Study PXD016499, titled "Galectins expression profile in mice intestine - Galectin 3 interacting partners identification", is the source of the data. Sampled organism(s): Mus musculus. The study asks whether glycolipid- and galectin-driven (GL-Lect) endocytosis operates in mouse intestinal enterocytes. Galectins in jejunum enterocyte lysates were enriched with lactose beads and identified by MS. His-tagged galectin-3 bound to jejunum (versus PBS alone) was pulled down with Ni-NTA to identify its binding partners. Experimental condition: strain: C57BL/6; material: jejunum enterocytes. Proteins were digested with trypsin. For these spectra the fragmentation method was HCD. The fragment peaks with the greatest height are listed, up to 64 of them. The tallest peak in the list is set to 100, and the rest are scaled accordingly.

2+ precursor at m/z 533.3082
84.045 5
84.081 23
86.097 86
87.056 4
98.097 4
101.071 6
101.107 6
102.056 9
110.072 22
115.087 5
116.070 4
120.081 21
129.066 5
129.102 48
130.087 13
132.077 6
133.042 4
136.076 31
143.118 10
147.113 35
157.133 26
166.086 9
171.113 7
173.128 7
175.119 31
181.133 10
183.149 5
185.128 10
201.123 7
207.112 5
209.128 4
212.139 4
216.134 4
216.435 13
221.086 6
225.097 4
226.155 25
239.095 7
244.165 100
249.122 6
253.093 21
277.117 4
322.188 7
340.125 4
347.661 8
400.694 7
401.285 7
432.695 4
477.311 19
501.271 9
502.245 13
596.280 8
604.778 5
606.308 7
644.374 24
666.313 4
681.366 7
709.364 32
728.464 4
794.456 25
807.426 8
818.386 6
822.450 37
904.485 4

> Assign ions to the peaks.
y1 147.11 | y2 244.17 | b4 596.28 | b5 709.36 | b6 822.45 | y1-H2O 129.10 | y1-NH3 130.09 | y2-H2O 226.16 | a6 794.46 | E-H2O immonium 84.05 | K-NH3 immonium 84.08 | L/I immonium 86.10 | K immonium 101.11 | E immonium 102.06 | F immonium 120.08 | Y immonium 136.08

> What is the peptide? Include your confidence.
- FREYLIPK (highly likely, 95%)
Another precursor seems to contribute: DHSKEPPYGADILR [z=3] - y1 175.12 | b2 253.09 | b3 340.13 | y3 401.29 | y6 644.37 | y8 904.49